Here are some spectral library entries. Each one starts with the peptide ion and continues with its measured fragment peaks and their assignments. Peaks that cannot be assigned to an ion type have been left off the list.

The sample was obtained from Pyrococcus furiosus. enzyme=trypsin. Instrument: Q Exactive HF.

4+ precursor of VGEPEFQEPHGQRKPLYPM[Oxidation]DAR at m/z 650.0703
{120.081, 10} imm. F
{129.102, 14} a2
{157.097, 47} b2
{181.098, 3} y3 2+
{246.156, 100} y2
{286.139, 13} b3
{303.141, 3} y5 2+
{360.122, 2} internal PM[Oxidation]D
{374.171, 7} internal PEF
{405.180, 4} internal EFQ
{502.228, 3} internal PEFQ
{541.272, 11} y5-CH4SO
{561.292, 3} y14 3+
{605.268, 6} y5
{631.271, 10} internal PEFQE
{696.019, 5} y17 3+
{724.378, 11} y12 2+
{771.378, 14} y19 3+
{792.896, 3} y13 2+
{809.434, 36} y14-CH4SO 2+
{832.917, 3} y14-NH3 2+
{841.433, 29} y14 2+
{873.950, 10} y15-CH4SO 2+
{905.949, 4} y15 2+
{961.463, 4} y8-NH3
{969.975, 3} y16 2+
{970.478, 6} y16 2+ M+1
{1043.512, 11} y17 2+
{1108.042, 3} y18 2+
{1372.692, 4} y11-H2O
Match probability: 0.99

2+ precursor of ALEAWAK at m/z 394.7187
{147.113, 15} y1
{157.133, 100} a2
{159.092, 43} imm. W
{173.091, 2} internal EA-CO
{185.129, 15} b2
{200.139, 4} y2-H2O
{201.087, 2} internal EA
{215.139, 5} internal LE-CO
{218.150, 30} y2
{230.128, 3} internal AW-CO
{243.134, 5} internal LE
{258.123, 7} internal AW
{329.160, 2} internal AWA
{369.155, 7} internal EAW-H2O
{387.165, 11} internal EAW
{404.229, 16} y3
{458.201, 6} internal EAWA
{475.266, 14} y4
{586.298, 12} y5-H2O
{604.309, 31} y5
Match probability: 0.99

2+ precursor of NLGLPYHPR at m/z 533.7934
{110.071, 14} imm. H
{175.119, 16} y1
{200.139, 54} a2
{228.134, 100} b2
{272.171, 18} y2
{285.155, 42} b3
{335.177, 13} y5 2+
{409.229, 9} y3
{669.348, 81} y5
{839.446, 44} y7
Match probability: 0.99